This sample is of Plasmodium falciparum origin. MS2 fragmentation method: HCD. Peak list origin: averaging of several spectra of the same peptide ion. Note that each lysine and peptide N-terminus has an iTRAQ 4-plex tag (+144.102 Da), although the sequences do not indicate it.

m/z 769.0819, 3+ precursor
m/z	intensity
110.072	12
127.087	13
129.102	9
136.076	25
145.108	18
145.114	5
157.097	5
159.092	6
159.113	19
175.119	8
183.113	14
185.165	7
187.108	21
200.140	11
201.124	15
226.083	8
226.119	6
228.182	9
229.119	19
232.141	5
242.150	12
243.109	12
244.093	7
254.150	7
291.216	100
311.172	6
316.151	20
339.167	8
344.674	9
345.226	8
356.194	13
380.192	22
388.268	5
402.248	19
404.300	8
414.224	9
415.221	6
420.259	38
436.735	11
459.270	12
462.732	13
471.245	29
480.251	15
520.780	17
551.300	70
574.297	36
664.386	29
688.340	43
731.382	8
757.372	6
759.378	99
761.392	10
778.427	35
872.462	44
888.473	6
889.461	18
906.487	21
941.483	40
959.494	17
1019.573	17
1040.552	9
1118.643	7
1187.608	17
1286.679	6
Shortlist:
- SINDNAISVEVIQNIMEK (prob. 0.99)
PTMs: only the fixed ones
Chemical formula: C93[13C]6H169N25[15N]2O33S
Theoretical neutral mass: 2304.2239 Da
Backbone bonds with an ion: 16 of 17
Matched peaks: {"145.108": "whole tag", "159.113": "int(SV-CO)", "183.113": "int(IS-H2O)", "187.108": "int(SV)", "201.124": "int(IS)", "229.119": "int(VE)", "232.141": "b1", "242.150": "int(IQ)", "243.109": "int(QN)", "291.216": "y1", "316.151": "int(SVE)", "345.226": "b2", "356.194": "int(IQN)", "402.248": "y2-H2O", "415.221": "int(SVEV)", "420.259": "y2", "459.270": "b3", "551.300": "y3", "574.297": "b4", "664.386": "y4", "688.340": "b5", "731.382": "a6", "759.378": "b6", "778.427": "y5", "872.462": "b7", "888.473": "y6-H2O", "889.461": "y6-NH3", "906.487": "y6", "941.483": "b8-H2O", "959.494": "b8", "1019.573": "y7", "1040.552": "b9-H2O", "1118.643": "y8", "1187.608": "b10", "1286.679": "b11"}